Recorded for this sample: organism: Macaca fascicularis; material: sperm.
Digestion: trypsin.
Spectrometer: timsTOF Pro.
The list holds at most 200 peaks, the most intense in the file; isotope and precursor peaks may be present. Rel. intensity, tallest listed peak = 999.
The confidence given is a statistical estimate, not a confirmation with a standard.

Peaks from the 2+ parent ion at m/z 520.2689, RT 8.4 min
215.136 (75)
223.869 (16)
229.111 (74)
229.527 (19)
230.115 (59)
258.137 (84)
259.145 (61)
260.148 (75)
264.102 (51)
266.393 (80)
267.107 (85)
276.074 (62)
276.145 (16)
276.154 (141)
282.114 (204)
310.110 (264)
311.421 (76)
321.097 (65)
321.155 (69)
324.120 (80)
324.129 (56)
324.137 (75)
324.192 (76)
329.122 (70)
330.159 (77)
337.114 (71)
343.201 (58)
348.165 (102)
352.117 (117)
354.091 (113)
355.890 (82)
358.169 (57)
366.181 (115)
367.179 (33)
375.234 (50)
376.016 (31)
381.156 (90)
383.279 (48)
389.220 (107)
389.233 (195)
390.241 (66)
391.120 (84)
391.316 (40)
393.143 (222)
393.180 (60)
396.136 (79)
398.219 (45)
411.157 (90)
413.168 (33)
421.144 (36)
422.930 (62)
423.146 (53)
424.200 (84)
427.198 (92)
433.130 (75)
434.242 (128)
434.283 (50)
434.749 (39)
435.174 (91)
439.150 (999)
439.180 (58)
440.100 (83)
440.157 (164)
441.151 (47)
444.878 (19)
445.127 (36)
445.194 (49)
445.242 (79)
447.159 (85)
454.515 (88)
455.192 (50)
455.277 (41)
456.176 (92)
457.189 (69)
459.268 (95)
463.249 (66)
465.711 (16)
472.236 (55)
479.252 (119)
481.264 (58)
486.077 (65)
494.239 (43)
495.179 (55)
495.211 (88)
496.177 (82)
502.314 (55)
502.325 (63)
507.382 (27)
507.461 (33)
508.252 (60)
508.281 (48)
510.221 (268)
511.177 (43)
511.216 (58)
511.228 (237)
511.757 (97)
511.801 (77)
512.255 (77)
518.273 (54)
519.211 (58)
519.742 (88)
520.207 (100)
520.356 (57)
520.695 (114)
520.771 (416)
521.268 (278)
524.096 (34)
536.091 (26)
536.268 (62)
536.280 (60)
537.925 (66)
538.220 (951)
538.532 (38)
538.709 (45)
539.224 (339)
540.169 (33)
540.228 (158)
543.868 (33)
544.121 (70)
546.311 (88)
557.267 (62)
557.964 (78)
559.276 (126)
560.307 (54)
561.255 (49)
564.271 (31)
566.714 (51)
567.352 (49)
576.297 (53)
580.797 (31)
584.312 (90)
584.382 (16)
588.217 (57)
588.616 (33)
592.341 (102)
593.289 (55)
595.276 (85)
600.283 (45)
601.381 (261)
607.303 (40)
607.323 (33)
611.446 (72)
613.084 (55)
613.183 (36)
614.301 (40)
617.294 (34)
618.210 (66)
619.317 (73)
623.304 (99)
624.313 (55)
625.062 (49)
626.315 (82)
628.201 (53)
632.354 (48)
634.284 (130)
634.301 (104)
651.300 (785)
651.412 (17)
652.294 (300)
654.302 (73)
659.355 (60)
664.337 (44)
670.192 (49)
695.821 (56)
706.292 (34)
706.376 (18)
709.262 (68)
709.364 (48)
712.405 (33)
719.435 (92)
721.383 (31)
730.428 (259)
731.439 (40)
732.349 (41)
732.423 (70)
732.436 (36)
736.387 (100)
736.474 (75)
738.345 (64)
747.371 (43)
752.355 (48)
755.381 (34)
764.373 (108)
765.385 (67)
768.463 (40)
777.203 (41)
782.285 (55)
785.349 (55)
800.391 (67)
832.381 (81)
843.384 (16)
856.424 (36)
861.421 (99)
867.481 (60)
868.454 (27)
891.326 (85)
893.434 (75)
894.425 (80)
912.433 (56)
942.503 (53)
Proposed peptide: DGHEVILEK (confidence 99%)
Mods: none
Formula: C45H74N12O16
Calculated mass: 1038.5346 Da
Measured neutral mass: 1038.523 Da
Order taken from the database: D1-G2
Matched peaks: 258.137 y2-H2O, 276.154 y2, 282.114 a3, 310.110 b3, 389.233 y3, 390.241 y3 isotope, 411.157 a4, 421.144 b4-H2O, 434.242 y7++, 439.150 b4, 440.157 b4 isotope, 455.277 int. EVIL, 479.252 int. HEVI, 502.325 y4, 510.221 a5, 511.757 precursor-NH3++, 512.255 precursor-NH3++ isotope, 538.220 b5, 539.224 b5 isotope, 540.228 b5 2nd isotope, 601.381 y5, 623.304 a6, 624.313 a6 isotope, 651.300 b6, 712.405 y6-H2O, 730.428 y6, 736.387 a7, 764.373 b7, 867.481 y7, 893.434 b8